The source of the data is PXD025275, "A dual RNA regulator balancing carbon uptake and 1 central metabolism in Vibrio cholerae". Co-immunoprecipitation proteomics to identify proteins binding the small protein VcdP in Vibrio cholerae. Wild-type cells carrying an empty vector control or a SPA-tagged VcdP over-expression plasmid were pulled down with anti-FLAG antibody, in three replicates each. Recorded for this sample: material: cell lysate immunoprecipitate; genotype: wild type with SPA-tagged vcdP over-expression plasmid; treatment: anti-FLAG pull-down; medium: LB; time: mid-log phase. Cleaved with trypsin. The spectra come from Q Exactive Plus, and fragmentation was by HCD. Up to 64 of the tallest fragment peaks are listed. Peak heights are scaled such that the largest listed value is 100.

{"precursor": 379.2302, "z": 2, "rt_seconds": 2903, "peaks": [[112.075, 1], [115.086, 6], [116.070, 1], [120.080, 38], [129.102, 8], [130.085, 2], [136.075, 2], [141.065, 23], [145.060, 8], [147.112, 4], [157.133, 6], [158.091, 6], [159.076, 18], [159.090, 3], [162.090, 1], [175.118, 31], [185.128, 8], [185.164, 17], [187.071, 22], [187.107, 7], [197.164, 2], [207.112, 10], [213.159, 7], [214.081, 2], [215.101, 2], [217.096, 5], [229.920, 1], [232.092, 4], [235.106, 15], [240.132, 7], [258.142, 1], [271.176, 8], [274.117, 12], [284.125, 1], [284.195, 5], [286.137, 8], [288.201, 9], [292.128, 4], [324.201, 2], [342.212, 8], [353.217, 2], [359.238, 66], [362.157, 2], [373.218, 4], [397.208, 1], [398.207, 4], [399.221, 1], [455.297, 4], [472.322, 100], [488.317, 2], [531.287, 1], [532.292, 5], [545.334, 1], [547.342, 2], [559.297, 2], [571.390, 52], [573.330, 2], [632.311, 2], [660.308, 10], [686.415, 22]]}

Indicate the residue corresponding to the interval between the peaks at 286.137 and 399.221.
The two peaks differ by 113.084; this matches leucine or isoleucine (L/I), residue mass 113.084.

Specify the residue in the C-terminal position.
Arginine, R.

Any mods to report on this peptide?
No, there is none to report.

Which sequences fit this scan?
ADVLALR (very high)

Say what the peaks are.
LA-CO internal	157.13
y1-NH3	158.09
a2	159.08
y1	175.12
LA internal	185.13
VL-CO internal	185.16
b2	187.07
DV-CO internal	187.11
VL internal	213.16
DV internal	215.10
a3	258.14
y2-NH3	271.18
VLA internal	284.20
b3	286.14
y2	288.20
y3-NH3	342.21
y3	359.24
b4	399.22
y4-NH3	455.30
y4	472.32
y5	571.39
y6	686.42